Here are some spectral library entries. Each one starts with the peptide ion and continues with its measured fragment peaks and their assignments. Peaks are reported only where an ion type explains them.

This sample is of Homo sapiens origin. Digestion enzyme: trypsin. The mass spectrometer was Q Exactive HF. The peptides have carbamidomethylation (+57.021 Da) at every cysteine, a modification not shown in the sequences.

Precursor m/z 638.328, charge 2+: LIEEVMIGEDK
147.112(0.06) = y1+, 199.180(1.00) = a2+, 201.123(0.05) = internal-EV-CO, 215.136(0.05) = internal-IE-CO, 227.176(0.26) = b2+, 229.117(0.05) = internal-EV, 243.132(0.06) = internal-IE, 259.092(0.06) = internal-EE
262.139(0.20) = y2+, 340.149(0.06) = internal-EEV-H2O, 356.216(0.04) = b3+, 358.160(0.16) = internal-EEV, 360.155(0.03) = internal-EVM, 373.170(0.04) = y3-H2O+, 415.181(0.03) = internal-IGED, 448.203(0.48) = y4+
489.200(0.05) = internal-EEVM, 561.284(0.26) = y5+, 692.325(0.33) = y6+, 791.393(0.18) = y7+, 920.429(0.13) = y8+, 1031.461(0.05) = y9-H2O+, 1049.480(0.51) = y9+
Est. probability: 99%

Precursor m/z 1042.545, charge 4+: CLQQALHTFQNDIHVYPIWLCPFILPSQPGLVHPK
159.091(0.20) = imm W, 217.133(0.24) = internal-PF-CO, 244.165(0.11) = y2+, 245.128(0.23) = internal-PF, 274.123(0.05) = b2+, 295.139(0.07) = internal-PSQ-H2O, 313.151(0.05) = internal-PSQ, 358.211(0.16) = internal-PFI
381.224(0.11) = y3+, 397.221(0.05) = internal-PIW, 405.158(0.13) = internal-CPF, 471.296(0.04) = internal-PFIL, 504.293(0.09) = internal-PGLVH, 510.306(0.04) = internal-PIWL, 530.305(0.07) = y10++, 586.841(0.04) = y11++
601.277(0.03) = b5+, 670.338(0.03) = internal-PIWLC, 714.357(0.03) = b6+, 747.450(0.33) = y7+, 851.426(0.05) = b7+, 853.906(0.09) = b14++, 903.439(0.11) = b15++, 952.460(0.04) = b8+
962.543(0.08) = y9+, 984.973(0.18) = b16++, 1033.496(0.04) = b17++, 1059.594(1.00) = y10+, 1081.526(0.03) = b9-H2O+, 1090.042(0.23) = b18++, 1172.679(0.24) = y11+, 1183.086(0.18) = b19++
1227.592(0.04) = b10+, 1239.625(0.17) = b20++, 1285.767(0.08) = y12+, 1319.640(0.17) = b21++, 1441.686(0.04) = b23++, 1456.656(0.08) = b12+, 1529.889(0.14) = y14+, 1569.748(0.06) = b13+
1706.789(0.04) = b14+, 1805.888(0.08) = b15+, 1968.934(0.11) = b16+
Est. probability: 99%

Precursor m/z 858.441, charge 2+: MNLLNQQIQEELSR
158.093(0.03) = y1-NH3+, 175.119(0.17) = y1+, 199.180(0.18) = internal-LL-CO, 200.140(0.03) = internal-NL-CO, 201.123(0.08) = internal-LS, 227.175(0.29) = internal-LL, 228.134(0.11) = internal-NL, 229.065(0.07) = b2-NH3+
242.149(0.04) = internal-QI, 243.110(0.03) = internal-NQ, 246.090(1.00) = b2+, 262.150(0.10) = y2+, 331.181(0.03) = a3+, 341.218(0.08) = internal-NLL, 359.174(0.50) = b3+, 375.233(0.12) = y3+
486.271(0.08) = y4-H2O+, 504.277(0.11) = y4+, 569.273(0.03) = b5-NH3+, 586.305(0.03) = b5+, 633.321(0.16) = y5+, 743.365(0.03) = y6-H2O+, 744.354(0.05) = y6-NH3+, 761.375(0.30) = y6+
874.460(0.32) = y7+, 984.516(0.08) = y8-H2O+, 985.497(0.04) = y8-NH3+, 1002.526(0.36) = y8+, 1130.576(0.27) = y9+, 1227.599(0.13) = y10-NH3+, 1244.621(0.83) = y10+, 1357.712(0.29) = y11+
Est. probability: 99%